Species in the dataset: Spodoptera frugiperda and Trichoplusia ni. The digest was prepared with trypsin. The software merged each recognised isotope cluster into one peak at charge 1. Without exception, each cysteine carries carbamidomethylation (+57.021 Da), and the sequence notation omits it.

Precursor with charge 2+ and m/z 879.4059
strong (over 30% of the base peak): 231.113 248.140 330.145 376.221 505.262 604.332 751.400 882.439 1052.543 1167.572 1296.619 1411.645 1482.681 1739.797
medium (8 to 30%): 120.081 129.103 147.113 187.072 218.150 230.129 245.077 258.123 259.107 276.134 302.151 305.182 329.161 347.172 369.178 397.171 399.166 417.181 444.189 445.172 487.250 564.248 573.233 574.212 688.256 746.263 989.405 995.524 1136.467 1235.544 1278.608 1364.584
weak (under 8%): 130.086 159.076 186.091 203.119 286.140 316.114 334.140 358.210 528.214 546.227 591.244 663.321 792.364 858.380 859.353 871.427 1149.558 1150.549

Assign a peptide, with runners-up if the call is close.
QFADEN[+0.9840]GLMFVEASAK
Assignment confidence: 99%

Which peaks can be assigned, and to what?
- imm(F), 120.081
- y1-H2O+, 129.103
- y1-NH3+, 130.086
- y1+, 147.113
- int AS, 159.076
- int AD, 187.072
- y2+, 218.150
- int DE, 245.077
- a2+, 248.140
- b2-H2O+, 258.123
- b2-NH3+, 259.107
- b2+, 276.134
- int N[+0.9840]GL, 286.140
- int GLM, 302.151
- y3+, 305.182
- int ADE, 316.114
- b3-H2O+, 329.161
- b3-NH3+, 330.145
- int FAD, 334.140
- b3+, 347.172
- y4-H2O+, 358.210
- y4+, 376.221
- int N[+0.9840]GLM, 417.181
- b4-H2O+, 444.189
- b4-NH3+, 445.172
- y5-H2O+, 487.250
- y5+, 505.262
- b5-H2O+, 573.233
- b5-NH3+, 574.212
- b5+, 591.244
- y6+, 604.332
- b6-H2O+, 688.256
- b7-NH3+, 746.263
- y7+, 751.400
- b8-NH3+, 859.353
- y8+, 882.439
- b9-H2O+, 989.405
- y9+, 995.524
- y10+, 1052.543
- b10-H2O+, 1136.467
- y11-H2O+, 1149.558
- y11-NH3+, 1150.549
- y11+, 1167.572
- b11-H2O+, 1235.544
- y12-H2O+, 1278.608
- y12+, 1296.619
- b12-H2O+, 1364.584
- y13+, 1411.645
- y14+, 1482.681

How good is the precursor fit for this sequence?
Theory gives m/z 879.4062; the error is then -0.3 ppm.

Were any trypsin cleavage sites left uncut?
Missed cleavages: none.

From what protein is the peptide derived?
Ras-related protein Rab-14 (LOC118273678, A0A2H1WYQ7, Spodoptera frugiperda), residues 141 to 156; it is shared, with other genes numbering 1.